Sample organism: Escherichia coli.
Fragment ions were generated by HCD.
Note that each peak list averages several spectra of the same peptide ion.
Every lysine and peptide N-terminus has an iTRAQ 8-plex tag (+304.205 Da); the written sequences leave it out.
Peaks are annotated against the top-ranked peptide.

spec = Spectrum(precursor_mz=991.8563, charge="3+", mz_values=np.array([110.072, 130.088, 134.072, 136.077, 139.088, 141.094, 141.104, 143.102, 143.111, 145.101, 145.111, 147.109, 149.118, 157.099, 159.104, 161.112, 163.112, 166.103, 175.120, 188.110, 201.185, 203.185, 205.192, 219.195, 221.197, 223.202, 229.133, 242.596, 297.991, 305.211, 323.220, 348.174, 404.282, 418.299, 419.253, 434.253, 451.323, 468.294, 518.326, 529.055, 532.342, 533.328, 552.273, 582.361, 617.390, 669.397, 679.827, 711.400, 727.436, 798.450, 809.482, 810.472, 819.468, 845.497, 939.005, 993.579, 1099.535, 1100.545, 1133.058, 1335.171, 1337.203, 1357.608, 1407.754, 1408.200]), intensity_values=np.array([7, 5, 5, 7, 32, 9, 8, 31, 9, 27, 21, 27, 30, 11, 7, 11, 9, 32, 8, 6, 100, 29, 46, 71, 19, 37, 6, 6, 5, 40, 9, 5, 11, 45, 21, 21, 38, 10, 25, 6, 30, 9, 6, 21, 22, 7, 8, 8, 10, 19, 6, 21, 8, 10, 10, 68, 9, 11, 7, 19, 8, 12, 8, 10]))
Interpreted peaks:
451.323 → y1+ +K
582.361 → y2+ +M
711.400 → y3+ +E
810.472 → y4+ +V
727.436 → y7++ +PNK
418.299 → b1+ +L
532.342 → b2+ +N
669.397 → b3+ +H
798.450 → b4+ +E
1099.535 → b6+ +WD
1357.608 → b8+ +EE
110.072 → imm. H
136.077 → imm. Y
305.211 → intact tag
1100.545 → b6+ iso1
Peptide candidates:
1. LNHEWDEEYPNKVEMK (confident, 99%)
Mods: only the fixed ones; Molecular formula: C112[13C]21H205N32[15N]3O39S; Matched intensity: 24%; Cleavages seen: 11 of 15; Protein match: 2-oxoglutarate dehydrogenase E1 component (sucA, P0AFG3); Protein positions: 537-552; Taxon: Escherichia coli